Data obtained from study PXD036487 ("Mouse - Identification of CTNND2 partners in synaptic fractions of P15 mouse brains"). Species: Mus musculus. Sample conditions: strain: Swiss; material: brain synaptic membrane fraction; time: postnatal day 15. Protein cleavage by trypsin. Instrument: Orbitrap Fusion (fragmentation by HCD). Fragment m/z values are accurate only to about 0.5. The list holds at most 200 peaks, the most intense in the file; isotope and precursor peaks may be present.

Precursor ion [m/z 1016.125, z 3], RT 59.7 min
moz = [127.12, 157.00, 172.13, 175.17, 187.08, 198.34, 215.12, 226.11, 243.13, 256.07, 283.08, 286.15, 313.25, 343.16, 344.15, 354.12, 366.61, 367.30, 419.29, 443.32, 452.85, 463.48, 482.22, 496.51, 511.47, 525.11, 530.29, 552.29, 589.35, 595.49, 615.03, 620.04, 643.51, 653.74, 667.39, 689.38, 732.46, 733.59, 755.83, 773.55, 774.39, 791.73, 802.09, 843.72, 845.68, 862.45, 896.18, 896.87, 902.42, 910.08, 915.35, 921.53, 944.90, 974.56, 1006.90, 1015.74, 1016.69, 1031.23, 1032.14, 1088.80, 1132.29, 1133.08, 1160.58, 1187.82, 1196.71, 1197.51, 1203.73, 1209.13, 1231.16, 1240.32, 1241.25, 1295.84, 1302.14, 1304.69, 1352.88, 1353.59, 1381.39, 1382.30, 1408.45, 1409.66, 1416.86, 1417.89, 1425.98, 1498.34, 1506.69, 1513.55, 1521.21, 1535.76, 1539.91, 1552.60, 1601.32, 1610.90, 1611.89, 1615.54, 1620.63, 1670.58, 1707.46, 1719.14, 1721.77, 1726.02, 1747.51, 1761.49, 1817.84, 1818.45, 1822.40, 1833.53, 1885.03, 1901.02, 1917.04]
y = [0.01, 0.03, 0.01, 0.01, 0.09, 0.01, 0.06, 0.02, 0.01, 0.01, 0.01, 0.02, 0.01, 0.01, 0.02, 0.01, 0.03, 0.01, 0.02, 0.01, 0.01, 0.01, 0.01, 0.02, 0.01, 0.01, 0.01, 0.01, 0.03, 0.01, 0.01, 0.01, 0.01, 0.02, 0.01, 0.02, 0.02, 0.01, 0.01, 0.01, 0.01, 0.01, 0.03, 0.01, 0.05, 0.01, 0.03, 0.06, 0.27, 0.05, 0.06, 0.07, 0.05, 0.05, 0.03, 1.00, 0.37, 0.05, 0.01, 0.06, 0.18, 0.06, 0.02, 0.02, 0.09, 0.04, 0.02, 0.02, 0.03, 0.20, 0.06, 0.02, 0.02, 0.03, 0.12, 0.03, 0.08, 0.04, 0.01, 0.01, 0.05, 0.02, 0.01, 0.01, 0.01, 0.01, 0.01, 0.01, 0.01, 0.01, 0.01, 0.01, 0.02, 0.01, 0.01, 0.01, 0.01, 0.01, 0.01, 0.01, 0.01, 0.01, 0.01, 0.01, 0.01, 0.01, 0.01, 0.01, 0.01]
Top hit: DVAGPQSESDLEESGPAAEWSGDGSGSLRR
Confidence: almost certain
Calculated mass: 3045.3548 Da; Explained intensity: 45%; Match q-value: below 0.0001; From protein: Kinesin light chain 2 (Klc2, O88448); Position in protein: 507-536; Organism: Mus musculus; Stretches of unproven order: D1-V2, P5-Q6, L11-E12, P16-A17, G22-D23, G24-S27, L28-R29
Fragment annotation:
mz,ion
175.17,y1+
732.46,y7+
366.61,y7++
452.85,y9++
496.51,y10++
589.35,y11++
653.74,y12++
689.38,y13++
773.55,y15++
802.09,y16++
845.68,y17++
910.08,y18++
1031.23,y20++
1088.80,y21++
1132.29,y22++
1196.71,y23++
1240.32,y24++
1352.88,y26++
902.42,y26+++
1381.39,y27++
921.53,y27+++
1416.86,y28++
944.90,y28+++
215.12,b2+
286.15,b3+
343.16,b4+
1302.14,b27++
313.25,y2-H2O+
1160.58,y11-NH3+
1231.16,y24-H2O++
896.18,y26-H2O+++
915.35,y27-H2O+++
187.08,a2+
733.59,y7+ isotope